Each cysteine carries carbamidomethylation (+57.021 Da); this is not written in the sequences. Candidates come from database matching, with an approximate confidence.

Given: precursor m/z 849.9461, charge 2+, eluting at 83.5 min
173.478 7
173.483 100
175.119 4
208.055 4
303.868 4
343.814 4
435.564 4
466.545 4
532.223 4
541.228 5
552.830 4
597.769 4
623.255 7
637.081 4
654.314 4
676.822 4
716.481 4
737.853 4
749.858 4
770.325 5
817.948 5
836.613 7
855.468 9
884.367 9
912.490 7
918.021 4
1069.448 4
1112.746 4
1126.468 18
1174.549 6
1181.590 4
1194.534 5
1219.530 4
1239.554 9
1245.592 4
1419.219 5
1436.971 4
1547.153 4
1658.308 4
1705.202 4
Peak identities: {"175.12": "y1", "817.95": "p-CH4SO²⁺", "855.47": "y9", "912.49": "y10", "1174.55": "y12", "1181.59": "y13-CH4SO", "1245.59": "y13"}
Proposed peptide: VGLALADM[+15.9949]GPGGDVVVGR
Certainty: 90%
Formula: C72H123N21O24S
Calculated mass: 1697.8771 Da
Precursor mass error: +0.3 ppm
Matched intensity: 13%
Backbone bonds with an ion: 5 of 17
Protein match: Ketopantoate reductase N-terminal domain-containing protein (CHLRE_10g435850v5, A0A2K3DA63)
Protein's organism: Chlamydomonas reinhardtii
Observed mass: 1697.878 Da
Probably co-isolated: EGEM[+15.9949]KTEYPIIIGGQNFGCGSSR, 3+, precursor 849.39. Ions: y6 623.26, y7 770.33, y8 884.37, y10 1069.45, y11 1126.47, b10 1194.53, y12 1239.55

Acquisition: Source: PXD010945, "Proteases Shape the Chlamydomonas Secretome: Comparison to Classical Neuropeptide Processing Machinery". Sample origin: Chlamydomonas reinhardtii. Digestion protease: trypsin. Acquisition: HCD on Orbitrap Fusion.